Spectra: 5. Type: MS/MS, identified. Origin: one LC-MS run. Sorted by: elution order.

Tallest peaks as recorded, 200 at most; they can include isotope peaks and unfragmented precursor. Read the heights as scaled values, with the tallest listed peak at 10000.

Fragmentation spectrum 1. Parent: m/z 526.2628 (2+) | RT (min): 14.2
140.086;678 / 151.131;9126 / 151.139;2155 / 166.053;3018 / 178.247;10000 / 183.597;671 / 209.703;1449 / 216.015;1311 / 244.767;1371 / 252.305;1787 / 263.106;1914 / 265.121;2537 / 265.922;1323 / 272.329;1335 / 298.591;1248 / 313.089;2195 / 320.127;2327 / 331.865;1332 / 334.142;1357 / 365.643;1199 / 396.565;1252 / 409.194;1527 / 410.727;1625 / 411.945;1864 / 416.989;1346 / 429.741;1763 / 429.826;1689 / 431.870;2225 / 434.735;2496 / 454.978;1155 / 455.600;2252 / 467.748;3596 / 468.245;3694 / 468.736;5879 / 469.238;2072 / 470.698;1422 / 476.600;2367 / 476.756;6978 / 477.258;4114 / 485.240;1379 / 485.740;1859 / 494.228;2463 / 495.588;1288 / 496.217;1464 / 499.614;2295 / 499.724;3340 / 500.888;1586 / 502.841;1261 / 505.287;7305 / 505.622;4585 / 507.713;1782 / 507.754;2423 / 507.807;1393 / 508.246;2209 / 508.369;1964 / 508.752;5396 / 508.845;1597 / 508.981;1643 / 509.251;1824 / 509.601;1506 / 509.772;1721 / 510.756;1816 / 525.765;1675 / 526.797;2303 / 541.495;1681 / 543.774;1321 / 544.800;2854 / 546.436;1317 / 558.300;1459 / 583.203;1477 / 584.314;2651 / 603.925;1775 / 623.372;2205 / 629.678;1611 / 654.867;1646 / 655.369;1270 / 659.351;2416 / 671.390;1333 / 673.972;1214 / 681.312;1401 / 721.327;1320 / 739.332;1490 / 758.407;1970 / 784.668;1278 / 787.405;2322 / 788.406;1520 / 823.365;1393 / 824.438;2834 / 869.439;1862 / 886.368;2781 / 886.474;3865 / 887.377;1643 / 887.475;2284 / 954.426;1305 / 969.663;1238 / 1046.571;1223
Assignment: QRTTATQVM[Oxidation], probability 90%
Annotation: 166.053 is y1 | 265.121 is y2 | 434.735 is b8-H2O++ | 494.228 is y4 | 558.300 is b5 | 659.351 is b6 | 787.405 is b7 | 788.406 is b7 isotope | 886.474 is b8 | 887.475 is b8 isotope

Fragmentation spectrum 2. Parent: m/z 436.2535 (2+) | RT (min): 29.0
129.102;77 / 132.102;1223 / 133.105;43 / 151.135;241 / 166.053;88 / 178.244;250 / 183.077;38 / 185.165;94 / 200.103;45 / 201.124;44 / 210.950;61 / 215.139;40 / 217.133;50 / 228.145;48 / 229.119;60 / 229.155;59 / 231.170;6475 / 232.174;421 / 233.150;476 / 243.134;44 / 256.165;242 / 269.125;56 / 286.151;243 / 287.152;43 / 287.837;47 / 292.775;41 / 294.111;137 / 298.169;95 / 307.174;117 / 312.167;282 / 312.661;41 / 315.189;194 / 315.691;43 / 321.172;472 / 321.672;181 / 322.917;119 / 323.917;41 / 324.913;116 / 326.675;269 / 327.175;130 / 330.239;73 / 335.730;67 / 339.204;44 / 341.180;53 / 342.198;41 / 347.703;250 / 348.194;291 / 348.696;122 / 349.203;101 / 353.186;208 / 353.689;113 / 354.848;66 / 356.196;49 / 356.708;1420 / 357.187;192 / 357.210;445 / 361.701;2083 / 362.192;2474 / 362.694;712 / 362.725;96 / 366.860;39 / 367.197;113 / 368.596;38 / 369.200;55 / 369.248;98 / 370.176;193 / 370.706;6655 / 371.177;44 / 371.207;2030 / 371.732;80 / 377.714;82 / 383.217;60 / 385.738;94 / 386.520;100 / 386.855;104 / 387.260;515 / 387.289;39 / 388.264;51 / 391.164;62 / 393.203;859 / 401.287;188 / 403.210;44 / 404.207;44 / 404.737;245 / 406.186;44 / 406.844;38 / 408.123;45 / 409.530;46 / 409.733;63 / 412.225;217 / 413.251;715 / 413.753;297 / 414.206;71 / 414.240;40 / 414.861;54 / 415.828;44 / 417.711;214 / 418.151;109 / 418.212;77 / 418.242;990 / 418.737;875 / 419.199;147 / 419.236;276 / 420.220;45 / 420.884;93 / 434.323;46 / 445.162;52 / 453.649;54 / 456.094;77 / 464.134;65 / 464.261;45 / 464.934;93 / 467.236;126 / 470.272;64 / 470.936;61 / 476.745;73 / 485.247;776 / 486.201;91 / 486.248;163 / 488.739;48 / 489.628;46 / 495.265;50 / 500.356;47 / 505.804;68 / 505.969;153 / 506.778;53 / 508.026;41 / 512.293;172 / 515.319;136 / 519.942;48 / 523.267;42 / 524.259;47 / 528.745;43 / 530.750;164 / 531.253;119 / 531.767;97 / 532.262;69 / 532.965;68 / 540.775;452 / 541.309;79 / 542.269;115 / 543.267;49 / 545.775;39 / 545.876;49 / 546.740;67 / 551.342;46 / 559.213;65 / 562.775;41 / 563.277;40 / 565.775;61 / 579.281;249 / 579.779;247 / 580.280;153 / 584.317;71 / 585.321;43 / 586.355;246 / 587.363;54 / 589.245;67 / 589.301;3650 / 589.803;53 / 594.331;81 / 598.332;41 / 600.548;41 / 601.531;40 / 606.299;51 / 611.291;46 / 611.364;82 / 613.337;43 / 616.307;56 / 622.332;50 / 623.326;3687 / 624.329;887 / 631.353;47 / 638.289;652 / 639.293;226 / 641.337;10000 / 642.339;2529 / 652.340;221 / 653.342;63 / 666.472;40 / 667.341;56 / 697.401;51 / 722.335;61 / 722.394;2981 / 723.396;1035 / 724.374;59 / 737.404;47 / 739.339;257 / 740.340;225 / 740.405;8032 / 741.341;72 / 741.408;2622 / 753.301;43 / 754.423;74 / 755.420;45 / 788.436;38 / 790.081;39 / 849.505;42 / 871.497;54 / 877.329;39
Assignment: ERAQGVVL, probability 99%
Annotation: 132.102 is y1 | 133.105 is y1 isotope | 200.103 is AQ internal | 228.145 is RA internal | 231.170 is y2 | 232.174 is y2 isotope | 256.165 is GVV internal | 269.125 is b2-NH3 | 286.151 is b2 | 287.152 is b2 isotope | 312.167 is b6-H2O++ | 312.661 is b6-NH3++ | 321.172 is b6++ | 321.672 is b6++ isotope | 330.239 is y3 | 357.187 is b3 | 361.701 is b7-H2O++ | 362.192 is b7-NH3++ | 362.694 is b7-NH3++ isotope | 369.248 is y4-H2O | 370.706 is b7++ | 371.207 is b7++ isotope | 371.732 is y7++ | 387.260 is y4 | 388.264 is y4 isotope | 467.236 is b4-H2O | 485.247 is b4 | 486.248 is b4 isotope | 515.319 is y5 | 524.259 is b5-H2O | 542.269 is b5 | 543.267 is b5 isotope | 586.355 is y6 | 587.363 is y6 isotope | 613.337 is a6 | 623.326 is b6-H2O | 624.329 is b6-H2O isotope | 641.337 is b6 | 642.339 is b6 isotope | 722.394 is b7-H2O | 723.396 is b7-H2O isotope | 740.405 is b7 | 741.408 is b7 isotope | 871.497 is precursor

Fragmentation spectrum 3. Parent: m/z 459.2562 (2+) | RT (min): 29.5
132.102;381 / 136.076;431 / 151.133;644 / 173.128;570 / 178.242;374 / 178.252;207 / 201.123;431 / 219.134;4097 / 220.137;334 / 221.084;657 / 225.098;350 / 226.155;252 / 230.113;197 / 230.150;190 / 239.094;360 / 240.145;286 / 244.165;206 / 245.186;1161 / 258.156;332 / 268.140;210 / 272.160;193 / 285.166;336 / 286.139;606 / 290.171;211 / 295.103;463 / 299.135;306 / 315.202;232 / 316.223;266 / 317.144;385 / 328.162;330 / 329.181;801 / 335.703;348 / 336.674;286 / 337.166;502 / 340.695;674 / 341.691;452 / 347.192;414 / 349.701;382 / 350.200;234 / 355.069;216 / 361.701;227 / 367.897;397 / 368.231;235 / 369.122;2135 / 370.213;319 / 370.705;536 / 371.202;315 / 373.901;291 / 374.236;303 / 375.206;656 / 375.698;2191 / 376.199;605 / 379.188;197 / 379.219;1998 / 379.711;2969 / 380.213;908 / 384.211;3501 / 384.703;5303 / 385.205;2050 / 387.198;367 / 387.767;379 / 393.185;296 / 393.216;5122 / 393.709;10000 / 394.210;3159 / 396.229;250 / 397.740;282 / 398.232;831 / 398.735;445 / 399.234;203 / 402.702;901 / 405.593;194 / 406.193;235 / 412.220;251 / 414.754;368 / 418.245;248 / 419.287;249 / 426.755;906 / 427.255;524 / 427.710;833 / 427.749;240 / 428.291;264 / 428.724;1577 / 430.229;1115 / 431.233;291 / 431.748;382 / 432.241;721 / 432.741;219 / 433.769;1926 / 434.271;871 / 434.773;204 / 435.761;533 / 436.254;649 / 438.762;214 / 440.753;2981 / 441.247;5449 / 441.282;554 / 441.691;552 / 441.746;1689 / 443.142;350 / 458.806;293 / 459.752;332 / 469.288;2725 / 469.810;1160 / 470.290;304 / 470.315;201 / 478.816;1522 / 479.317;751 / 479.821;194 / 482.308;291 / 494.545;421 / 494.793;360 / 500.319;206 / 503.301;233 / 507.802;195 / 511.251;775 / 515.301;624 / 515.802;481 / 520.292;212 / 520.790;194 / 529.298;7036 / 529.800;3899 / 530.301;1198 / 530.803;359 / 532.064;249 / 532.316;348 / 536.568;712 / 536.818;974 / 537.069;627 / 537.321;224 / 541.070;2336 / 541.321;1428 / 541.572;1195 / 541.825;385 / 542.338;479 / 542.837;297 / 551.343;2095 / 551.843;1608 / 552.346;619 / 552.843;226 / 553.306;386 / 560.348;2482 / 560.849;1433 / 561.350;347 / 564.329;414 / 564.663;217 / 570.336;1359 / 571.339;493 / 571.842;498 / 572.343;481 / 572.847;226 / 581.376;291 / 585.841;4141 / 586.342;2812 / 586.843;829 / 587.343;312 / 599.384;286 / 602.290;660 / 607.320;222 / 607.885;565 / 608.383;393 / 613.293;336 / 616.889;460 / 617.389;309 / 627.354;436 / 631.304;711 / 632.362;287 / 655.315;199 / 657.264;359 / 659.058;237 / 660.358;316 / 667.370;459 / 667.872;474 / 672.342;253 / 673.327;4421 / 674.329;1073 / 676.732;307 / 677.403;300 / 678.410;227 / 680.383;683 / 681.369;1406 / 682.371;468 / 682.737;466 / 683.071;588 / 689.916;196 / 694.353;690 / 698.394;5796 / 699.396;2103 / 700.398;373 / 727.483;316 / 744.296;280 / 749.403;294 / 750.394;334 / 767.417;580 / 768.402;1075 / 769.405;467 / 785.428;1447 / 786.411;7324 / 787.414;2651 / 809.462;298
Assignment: TREAGSALL, probability 90%; alternatively RTTNEAIL, probability 5%
Annotation for the leading candidate: 132.102 is y1 | 240.145 is b2-H2O | 245.186 is y2 | 258.156 is b2 | 272.160 is SAL internal | 316.223 is y3 | 328.162 is b7-H2O++ | 329.181 is GSAL internal | 337.166 is b7++ | 384.703 is b8-H2O++ | 385.205 is b8-H2O++ isotope | 387.198 is b3 | 393.709 is b8++ | 394.210 is b8++ isotope | 602.290 is b6 | 655.315 is b7-H2O | 660.358 is y7 | 673.327 is b7 | 674.329 is b7 isotope | 768.402 is b8-H2O | 769.405 is b8-H2O isotope | 786.411 is b8 | 787.414 is b8 isotope
Further peaks fit a co-eluting peptide: QRAITGASL [z=2] - 219.134 is y2 | 285.166 is b2 | 290.171 is y3 | 347.192 is y4 | 469.288 is b4 | 570.336 is b5 | 627.354 is b6 | 632.362 is y7 | 698.394 is b7 | 785.428 is b8

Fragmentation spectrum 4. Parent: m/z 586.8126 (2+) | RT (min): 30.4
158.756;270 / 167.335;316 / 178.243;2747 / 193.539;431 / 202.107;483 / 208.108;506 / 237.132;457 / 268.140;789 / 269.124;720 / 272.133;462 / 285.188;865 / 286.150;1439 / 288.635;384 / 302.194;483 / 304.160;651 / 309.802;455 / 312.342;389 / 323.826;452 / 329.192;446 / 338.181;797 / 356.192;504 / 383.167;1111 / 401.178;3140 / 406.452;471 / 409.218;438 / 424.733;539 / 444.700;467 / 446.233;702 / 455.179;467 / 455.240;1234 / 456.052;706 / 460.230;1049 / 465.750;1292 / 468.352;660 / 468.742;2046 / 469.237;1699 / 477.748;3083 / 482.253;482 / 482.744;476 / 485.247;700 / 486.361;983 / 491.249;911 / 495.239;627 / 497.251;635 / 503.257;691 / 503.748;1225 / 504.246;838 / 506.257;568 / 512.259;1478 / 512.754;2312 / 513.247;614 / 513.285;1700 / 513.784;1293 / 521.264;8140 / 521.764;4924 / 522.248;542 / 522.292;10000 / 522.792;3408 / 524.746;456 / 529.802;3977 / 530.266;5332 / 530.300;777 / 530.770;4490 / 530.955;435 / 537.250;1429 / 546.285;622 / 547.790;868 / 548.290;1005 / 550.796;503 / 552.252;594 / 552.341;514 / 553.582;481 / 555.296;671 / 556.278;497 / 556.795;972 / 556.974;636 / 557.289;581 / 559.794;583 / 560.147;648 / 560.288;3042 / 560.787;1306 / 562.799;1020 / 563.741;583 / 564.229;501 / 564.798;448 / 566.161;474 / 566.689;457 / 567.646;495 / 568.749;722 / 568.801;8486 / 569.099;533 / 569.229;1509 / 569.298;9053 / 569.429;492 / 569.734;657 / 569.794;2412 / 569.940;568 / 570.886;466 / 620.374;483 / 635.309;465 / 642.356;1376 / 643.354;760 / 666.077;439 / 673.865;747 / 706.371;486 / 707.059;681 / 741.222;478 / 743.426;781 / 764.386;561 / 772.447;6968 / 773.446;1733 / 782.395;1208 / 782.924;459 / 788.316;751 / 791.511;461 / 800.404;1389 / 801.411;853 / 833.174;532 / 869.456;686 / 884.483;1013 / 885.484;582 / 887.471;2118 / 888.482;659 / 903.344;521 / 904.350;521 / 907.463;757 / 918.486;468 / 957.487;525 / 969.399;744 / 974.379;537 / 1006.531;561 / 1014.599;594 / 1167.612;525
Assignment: ERDRLFHSL, probability 99%
Annotation: 268.140 is b2-H2O | 269.124 is b2-NH3 | 286.150 is b2 | 338.181 is y3-H2O | 356.192 is y3 | 383.167 is b3-H2O | 401.178 is b3 | 409.218 is b6++ | 468.742 is b7-H2O++ | 469.237 is b7-NH3++ | 477.748 is b7++ | 485.247 is y4-H2O | 503.257 is y4 | 512.259 is b8-H2O++ | 512.754 is b8-NH3++ | 513.285 is y8-H2O++ | 513.784 is y8-H2O++ isotope | 521.264 is b8++ | 521.764 is b8++ isotope | 522.292 is y8++ | 522.792 is y8++ isotope | 772.447 is y6 | 773.446 is y6 isotope | 800.404 is b6-NH3 | 801.411 is b6-NH3 isotope | 869.456 is y7-H2O | 887.471 is y7 | 888.482 is y7 isotope

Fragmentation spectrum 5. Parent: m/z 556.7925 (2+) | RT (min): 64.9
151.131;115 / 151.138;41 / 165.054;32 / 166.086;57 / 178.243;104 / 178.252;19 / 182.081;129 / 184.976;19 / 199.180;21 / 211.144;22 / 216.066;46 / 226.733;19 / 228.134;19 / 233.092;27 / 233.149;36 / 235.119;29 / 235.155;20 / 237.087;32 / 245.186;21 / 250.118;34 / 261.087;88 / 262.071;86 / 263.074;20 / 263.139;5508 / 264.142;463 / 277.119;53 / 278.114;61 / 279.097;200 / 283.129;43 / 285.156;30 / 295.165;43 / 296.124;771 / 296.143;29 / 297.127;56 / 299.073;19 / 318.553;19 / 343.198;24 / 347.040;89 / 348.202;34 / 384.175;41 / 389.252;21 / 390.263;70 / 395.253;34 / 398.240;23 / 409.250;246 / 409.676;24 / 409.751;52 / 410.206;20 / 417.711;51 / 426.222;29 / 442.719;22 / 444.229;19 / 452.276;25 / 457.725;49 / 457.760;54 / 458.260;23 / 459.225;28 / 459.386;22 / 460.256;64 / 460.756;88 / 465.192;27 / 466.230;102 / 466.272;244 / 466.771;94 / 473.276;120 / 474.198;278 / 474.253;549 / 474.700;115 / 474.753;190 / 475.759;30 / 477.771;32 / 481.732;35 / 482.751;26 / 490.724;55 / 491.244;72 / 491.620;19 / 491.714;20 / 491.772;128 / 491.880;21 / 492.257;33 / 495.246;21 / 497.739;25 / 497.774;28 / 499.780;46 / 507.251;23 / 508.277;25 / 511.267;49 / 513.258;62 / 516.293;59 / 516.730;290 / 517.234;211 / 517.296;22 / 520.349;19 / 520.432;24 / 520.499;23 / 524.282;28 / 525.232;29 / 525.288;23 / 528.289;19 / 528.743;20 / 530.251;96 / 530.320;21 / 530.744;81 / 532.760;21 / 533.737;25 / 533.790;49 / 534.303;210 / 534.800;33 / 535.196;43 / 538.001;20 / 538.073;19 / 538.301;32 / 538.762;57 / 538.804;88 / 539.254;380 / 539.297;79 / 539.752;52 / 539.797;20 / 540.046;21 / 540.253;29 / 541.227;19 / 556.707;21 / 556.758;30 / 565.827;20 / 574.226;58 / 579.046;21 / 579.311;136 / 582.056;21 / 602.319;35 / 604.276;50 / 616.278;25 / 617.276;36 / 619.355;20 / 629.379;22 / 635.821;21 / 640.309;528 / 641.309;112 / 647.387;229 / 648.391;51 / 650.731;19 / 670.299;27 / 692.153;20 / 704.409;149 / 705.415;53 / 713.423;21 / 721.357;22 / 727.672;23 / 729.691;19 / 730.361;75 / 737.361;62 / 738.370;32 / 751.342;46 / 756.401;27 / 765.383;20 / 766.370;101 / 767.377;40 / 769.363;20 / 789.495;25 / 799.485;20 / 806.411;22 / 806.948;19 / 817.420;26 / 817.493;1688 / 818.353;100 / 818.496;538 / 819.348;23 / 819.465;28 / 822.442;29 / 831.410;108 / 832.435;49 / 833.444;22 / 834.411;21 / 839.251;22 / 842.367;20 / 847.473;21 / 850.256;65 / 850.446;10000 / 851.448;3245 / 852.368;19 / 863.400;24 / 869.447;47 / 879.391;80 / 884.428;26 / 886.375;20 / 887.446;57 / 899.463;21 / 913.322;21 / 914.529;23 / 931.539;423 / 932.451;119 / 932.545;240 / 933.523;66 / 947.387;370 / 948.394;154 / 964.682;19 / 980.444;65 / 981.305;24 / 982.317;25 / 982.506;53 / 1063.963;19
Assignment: LPHYEPIPF, probability 90%
Annotation: 166.086 is y1 | 211.144 is b2 | 263.139 is y2 | 264.142 is y2 isotope | 348.202 is b3 | 442.719 is y7-H2O++ | 473.276 is y4 | 474.253 is b8++ | 474.753 is b8++ isotope | 491.244 is y8-H2O++ | 511.267 is b4 | 602.319 is y5 | 640.309 is b5 | 641.309 is b5 isotope | 737.361 is b6 | 738.370 is b6 isotope | 765.383 is y6 | 832.435 is b7-H2O | 833.444 is b7-H2O isotope | 850.446 is b7 | 851.448 is b7 isotope | 884.428 is y7-H2O
Further peaks fit a co-eluting peptide: HPLSVLGINY [z=2] - 182.081 is y1 | 235.119 is b2 | 296.124 is y2 | 466.230 is y4 | 534.303 is b5 | 579.311 is y5 | 647.387 is b6 | 704.409 is b7 | 817.493 is b8 | 931.539 is b9

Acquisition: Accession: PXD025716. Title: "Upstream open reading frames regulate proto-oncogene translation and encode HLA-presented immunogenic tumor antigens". The sample was obtained from Homo sapiens. Experimental condition: material: CD34-enriched hematopoietic progenitor cells from mobilized blood; clinical group: benign (no hematological malignancy); extract: HLA class I peptides (W6/32 immunoaffinity); method: nano-LC-MS/MS, Orbitrap Fusion Lumos, CID, positive. No protease step here; the peptides were measured undigested. The peptide ions were fragmented by CID.